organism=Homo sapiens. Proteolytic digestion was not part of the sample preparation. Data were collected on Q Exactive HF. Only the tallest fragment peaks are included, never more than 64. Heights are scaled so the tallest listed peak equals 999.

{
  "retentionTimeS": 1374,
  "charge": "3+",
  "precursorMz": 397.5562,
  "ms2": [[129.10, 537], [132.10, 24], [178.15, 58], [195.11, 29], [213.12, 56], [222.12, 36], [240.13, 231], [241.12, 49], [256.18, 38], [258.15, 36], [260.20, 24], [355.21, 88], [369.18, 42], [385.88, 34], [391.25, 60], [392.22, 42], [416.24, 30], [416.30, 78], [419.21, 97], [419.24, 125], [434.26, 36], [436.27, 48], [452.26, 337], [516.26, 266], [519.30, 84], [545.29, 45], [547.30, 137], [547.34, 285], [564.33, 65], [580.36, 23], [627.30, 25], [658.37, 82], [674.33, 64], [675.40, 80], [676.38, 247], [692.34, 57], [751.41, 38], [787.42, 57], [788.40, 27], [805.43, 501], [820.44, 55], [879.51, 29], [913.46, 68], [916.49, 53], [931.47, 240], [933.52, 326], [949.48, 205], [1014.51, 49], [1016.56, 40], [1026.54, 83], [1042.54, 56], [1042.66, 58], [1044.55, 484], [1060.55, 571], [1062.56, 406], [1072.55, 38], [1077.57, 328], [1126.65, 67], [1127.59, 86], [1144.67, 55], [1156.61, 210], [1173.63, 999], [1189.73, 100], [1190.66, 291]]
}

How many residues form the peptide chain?
It has 9 residues.

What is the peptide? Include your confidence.
KEKEEMRKI
P(correct): 0.99

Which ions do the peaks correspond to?
805.43: y6, 1044.55: y8-H2O, 1062.56: y8, 933.52: y7, 1190.66: prec, 547.34: y4, 676.38: y5, 931.47: b7, 240.13: b2-H2O, 658.37: y5-H2O, 416.30: y3, 913.46: b7-H2O, 787.42: y6-H2O, 1042.54: b8-NH3, 916.49: y7-NH3, 241.12: b2-NH3, 545.29: internal-EMRK, 258.15: b2, 416.24: internal-MRK, 788.40: y6-NH3, 627.30: b5-NH3, 132.10: y1, 260.20: y2

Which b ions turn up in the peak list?
b2 and b7.

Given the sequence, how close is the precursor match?
Taking 397.5569 as the calculated m/z, the error equals -1.8 ppm.

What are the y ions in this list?
y1, y2, y3, y4, y5, y6, y7 and y8.

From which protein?
ATP-binding cassette sub-family F member 2 (ABCF2, Q9UG63), residues 491 to 499.